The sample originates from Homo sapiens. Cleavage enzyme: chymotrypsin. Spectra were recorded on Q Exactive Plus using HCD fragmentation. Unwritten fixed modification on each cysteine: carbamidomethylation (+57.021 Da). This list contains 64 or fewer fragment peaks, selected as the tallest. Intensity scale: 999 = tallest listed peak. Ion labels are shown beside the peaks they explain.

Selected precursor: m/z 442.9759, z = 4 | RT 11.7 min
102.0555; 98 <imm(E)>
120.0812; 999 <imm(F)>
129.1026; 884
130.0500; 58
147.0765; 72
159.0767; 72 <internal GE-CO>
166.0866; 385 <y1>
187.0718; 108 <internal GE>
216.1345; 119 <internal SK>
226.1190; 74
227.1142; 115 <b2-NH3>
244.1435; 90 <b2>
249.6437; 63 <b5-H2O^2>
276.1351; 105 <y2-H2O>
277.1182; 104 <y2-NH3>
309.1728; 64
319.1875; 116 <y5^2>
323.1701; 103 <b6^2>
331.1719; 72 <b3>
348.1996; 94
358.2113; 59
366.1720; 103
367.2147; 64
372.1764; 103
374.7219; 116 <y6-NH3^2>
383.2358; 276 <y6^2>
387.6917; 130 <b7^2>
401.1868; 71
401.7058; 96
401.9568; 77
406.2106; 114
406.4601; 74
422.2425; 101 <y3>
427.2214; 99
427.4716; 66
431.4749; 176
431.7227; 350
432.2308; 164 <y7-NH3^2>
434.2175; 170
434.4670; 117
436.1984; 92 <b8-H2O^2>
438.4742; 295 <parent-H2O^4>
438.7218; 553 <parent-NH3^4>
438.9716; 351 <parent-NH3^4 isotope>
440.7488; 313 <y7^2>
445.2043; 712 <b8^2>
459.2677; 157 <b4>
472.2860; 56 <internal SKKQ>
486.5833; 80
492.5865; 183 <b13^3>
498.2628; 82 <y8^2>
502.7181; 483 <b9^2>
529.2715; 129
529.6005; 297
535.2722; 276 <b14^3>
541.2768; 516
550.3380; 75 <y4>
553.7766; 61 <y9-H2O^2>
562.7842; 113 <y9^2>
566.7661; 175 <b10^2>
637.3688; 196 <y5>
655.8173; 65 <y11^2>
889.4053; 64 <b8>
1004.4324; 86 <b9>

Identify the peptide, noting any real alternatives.
SRSKGEEDDKSKKQF (confidence 0.99)

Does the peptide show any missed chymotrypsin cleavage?
No, none.

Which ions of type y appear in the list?
y1, y3, y4, y5, y6, y7, y8, y9 and y11.